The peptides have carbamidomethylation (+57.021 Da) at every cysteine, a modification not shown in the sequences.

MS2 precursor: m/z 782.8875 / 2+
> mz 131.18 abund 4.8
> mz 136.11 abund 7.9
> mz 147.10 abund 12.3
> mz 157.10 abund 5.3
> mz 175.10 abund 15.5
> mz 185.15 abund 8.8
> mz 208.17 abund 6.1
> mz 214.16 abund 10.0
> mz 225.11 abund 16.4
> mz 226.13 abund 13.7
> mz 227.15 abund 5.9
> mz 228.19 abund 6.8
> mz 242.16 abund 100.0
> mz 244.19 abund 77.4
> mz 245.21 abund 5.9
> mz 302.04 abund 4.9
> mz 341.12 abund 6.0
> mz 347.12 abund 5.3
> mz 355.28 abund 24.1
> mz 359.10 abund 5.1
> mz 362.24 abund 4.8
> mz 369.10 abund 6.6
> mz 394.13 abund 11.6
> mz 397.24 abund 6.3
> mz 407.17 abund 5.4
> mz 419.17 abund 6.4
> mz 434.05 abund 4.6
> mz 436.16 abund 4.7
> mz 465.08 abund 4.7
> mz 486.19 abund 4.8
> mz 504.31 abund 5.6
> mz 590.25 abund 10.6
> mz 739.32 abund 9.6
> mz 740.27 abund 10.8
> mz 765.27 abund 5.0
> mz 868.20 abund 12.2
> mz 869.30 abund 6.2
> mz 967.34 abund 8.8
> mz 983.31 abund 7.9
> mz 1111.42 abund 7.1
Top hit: LQIVKYDDACDPK
Confidence: firm, 99%
Not ruled out: none found
Modifications: only the fixed ones | Chemical formula: C68H109N17O23S | Monoisotopic mass: 1563.7603 Da | Bond coverage: 8 of 12 | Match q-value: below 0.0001 | Neutral mass: 1563.760 Da | Stretches of unproven order: L1-Q2, Y6-D8, A9-C10
Assigned peaks: 147.10 [y1], 244.19 [y2], 359.10 [y3], 590.25 [y5], 983.31 [y8], 1111.42 [y9], 242.16 [b2], 355.28 [b3], 341.12 [y3-H2O], 225.11 [b2-NH3], 436.16 [b4-H2O], 214.16 [a2], 136.11 [imm Y]

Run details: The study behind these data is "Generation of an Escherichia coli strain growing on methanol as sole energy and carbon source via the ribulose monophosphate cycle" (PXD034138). The biological material was derived from Escherichia coli. Conditions of this sample: material: cells. The protease used was trypsin. Data were collected on Orbitrap Fusion Lumos. MS2 resolution: low (0.5 m/z tolerance).